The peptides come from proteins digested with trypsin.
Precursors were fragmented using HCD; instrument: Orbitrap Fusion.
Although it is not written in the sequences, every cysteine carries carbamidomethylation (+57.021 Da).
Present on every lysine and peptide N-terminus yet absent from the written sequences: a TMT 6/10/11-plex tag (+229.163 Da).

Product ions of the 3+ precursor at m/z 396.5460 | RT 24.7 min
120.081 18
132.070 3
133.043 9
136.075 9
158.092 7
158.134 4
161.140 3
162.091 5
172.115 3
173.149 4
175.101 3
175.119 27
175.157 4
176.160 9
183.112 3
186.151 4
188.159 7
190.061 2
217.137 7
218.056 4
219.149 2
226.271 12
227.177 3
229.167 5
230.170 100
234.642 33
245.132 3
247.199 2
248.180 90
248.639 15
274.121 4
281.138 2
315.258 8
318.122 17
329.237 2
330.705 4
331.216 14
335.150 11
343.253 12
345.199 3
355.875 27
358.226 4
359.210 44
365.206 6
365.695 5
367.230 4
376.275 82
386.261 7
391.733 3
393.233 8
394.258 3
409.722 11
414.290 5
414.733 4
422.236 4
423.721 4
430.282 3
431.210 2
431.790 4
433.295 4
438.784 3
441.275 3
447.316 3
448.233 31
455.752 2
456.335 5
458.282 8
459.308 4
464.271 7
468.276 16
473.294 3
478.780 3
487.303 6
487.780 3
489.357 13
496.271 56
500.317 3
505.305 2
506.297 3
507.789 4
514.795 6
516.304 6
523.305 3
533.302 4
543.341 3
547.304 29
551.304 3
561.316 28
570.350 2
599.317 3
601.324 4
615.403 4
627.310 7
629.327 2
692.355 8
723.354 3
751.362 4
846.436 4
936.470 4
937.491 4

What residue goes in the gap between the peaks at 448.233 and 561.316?
The spacing comes out at 113.083. That corresponds to leucine or isoleucine (L/I), residue mass 113.084.

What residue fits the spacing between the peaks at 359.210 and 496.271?
They sit 137.061 apart, and that matches histidine (H) (residue mass 137.059).

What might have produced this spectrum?
EHMILCR
Confidence: almost certain, 99%
Runners-up: none

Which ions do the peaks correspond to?
m/z 133.043: imm(C(cam))
m/z 158.092: y1-NH3
m/z 175.119: y1
m/z 230.170: whole tag
m/z 248.639: b2²⁺
m/z 318.122: y2-NH3
m/z 331.216: a1
m/z 335.150: y2
m/z 359.210: b1
m/z 431.210: y3-NH3
m/z 448.233: y3
m/z 468.276: a2
m/z 496.271: b2
m/z 561.316: y4
m/z 599.317: a3
m/z 627.310: b3
m/z 692.355: y5

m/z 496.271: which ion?
m/z: 496.271 | Ion: b2 | Description: the first 2 residues (EH), charge 1+

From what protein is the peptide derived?
Glutathione S-transferase C-terminal domain-containing protein (GSTCD, Q8NEC7), residues 566 to 572.

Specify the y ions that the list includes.
y1, y2, y3, y4 and y5.

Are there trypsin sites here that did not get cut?
No missed cleavages.